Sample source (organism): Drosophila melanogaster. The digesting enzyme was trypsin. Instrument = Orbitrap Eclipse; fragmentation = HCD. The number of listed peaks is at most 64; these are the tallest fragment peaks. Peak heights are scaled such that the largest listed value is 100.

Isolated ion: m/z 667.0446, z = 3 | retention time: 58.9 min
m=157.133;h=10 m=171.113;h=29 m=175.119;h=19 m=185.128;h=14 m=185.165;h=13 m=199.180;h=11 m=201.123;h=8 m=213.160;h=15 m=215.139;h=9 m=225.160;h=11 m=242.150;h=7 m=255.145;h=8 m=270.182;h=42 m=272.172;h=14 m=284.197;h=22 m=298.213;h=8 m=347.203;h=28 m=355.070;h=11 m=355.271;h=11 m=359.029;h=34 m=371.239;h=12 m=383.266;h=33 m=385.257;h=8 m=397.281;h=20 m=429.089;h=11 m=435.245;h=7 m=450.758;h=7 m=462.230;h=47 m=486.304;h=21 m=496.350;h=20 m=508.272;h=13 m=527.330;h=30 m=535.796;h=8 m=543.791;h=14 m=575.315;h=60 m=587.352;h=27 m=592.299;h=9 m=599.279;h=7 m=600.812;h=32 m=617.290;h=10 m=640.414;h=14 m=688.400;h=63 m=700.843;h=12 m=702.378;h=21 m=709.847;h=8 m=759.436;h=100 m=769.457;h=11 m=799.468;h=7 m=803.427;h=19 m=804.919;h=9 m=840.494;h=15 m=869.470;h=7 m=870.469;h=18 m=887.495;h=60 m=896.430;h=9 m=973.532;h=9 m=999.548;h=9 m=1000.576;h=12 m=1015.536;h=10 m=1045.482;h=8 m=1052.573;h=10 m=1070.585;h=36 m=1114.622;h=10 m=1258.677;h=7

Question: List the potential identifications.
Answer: {"VAVLISGTGSNLQALIDATR": "99%"}

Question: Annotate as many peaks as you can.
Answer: {"int AL-CO": 157.133, "b2": 171.113, "y1": 175.119, "int AL": 185.128, "int VL-CO": 185.165, "int IS": 201.123, "int VL": 213.160, "int LQ": 242.150, "b3": 270.182, "int AVL": 284.197, "int ALI": 298.213, "y3": 347.203, "a4": 355.271, "b4": 383.266, "int AVLI": 397.281, "y8-H2O²⁺": 435.245, "y4": 462.230, "b5": 496.350, "y5": 575.315, "y6": 688.400, "y7": 759.436, "y8-NH3": 870.469, "y8": 887.495, "b11": 999.548, "y9": 1000.576, "y10": 1114.622, "y12": 1258.677}

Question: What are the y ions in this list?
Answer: y1, y3, y4, y5, y6, y7, y8, y9, y10 and y12.

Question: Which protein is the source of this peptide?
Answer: Trifunctional purine biosynthetic protein adenosine-3 (Gart, P00967), residues 1156 to 1175; the same sequence is also encoded elsewhere (other genes: 1).